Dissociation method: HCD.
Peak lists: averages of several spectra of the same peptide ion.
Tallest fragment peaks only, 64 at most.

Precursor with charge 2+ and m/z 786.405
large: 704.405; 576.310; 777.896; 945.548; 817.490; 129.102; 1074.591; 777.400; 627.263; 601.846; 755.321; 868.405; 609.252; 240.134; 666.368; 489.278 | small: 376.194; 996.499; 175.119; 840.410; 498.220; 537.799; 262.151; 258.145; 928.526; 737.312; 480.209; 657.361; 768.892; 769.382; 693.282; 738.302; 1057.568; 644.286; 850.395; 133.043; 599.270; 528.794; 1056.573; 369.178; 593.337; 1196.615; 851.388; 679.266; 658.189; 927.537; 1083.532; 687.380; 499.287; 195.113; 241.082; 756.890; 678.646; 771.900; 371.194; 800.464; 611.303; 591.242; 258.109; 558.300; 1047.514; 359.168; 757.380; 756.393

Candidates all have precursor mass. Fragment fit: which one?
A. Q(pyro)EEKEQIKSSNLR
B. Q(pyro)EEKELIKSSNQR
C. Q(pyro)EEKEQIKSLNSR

Pick C, Q(pyro)EEKEQIKSLNSR.

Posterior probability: 99%
Peak identities: 175.119 = y1 | 240.134 = int. EK-H2O | 241.082 = b2 | 258.109 = int. EQ | 258.145 = int. EK | 262.151 = y2 | 359.168 = y3-NH3 | 371.194 = int. EQI | 376.194 = y3 | 480.209 = b4-H2O | 489.278 = y4 | 498.220 = b4 | 499.287 = int. KEQI | 528.794 = y9-H2O^2 | 537.799 = y9^2 | 558.300 = y5-H2O | 576.310 = y5 | 593.337 = y10-NH3^2 | 599.270 = a5 | 601.846 = y10^2 | 609.252 = b5-H2O | 627.263 = b5 | 657.361 = y11-H2O^2 | 666.368 = y11^2 | 687.380 = y6-NH3 | 704.405 = y6 | 737.312 = b6-H2O | 755.321 = b6 | 777.400 = prec-H2O^2 | 777.896 = prec-NH3^2 | 800.464 = y7-NH3 | 817.490 = y7 | 840.410 = a7 | 850.395 = b7-H2O | 851.388 = b7-H2O iso1 | 868.405 = b7 | 927.537 = y8-H2O | 928.526 = y8-NH3 | 945.548 = y8 | 996.499 = b8 | 1056.573 = y9-H2O | 1057.568 = y9-NH3 | 1074.591 = y9 | 1083.532 = b9 | 1196.615 = b10